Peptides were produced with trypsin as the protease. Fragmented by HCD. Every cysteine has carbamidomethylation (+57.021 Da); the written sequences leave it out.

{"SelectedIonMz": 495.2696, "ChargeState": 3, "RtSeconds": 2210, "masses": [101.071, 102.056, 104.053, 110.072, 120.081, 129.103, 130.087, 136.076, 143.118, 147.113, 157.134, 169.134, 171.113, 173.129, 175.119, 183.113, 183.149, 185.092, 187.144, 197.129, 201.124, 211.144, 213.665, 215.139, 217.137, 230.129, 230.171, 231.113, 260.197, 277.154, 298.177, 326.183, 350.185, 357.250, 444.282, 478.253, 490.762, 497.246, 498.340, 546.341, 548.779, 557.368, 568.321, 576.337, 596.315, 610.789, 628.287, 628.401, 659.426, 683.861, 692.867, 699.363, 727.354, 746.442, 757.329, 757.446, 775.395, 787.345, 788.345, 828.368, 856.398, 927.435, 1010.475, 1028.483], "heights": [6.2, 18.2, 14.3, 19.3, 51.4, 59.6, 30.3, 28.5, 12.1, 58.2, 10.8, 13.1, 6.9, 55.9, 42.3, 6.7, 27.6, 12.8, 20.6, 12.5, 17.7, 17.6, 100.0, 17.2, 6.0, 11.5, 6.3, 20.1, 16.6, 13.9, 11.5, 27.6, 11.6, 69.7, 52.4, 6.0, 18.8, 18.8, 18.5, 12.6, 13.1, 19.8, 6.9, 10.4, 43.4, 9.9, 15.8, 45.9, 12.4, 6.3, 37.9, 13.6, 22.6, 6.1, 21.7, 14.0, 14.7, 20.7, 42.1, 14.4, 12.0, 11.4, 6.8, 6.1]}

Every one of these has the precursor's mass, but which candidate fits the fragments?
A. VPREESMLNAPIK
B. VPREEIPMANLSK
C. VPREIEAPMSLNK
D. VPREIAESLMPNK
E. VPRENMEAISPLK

VPRENMEAISPLK, candidate E. Looking at matched b and y ions, we get 5 for A, 3 for B, 4 for C, 4 for D and 13 for E.

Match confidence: confident
Assignments:
102.056	immonium E
104.053	immonium M
129.103	y1-18
130.087	y1-17
147.113	y1
169.134	a2
197.129	b2
260.197	y2
298.177	int. ISP
357.250	y3
444.282	y4
497.246	int. PREN
557.368	y5
568.321	a5
596.315	b5
628.287	int. PRENM
628.401	y6
683.861	y12-18^2+
692.867	y12^2+
699.363	a6
727.354	b6
757.329	int. PRENME
757.446	y7
856.398	b7
927.435	b8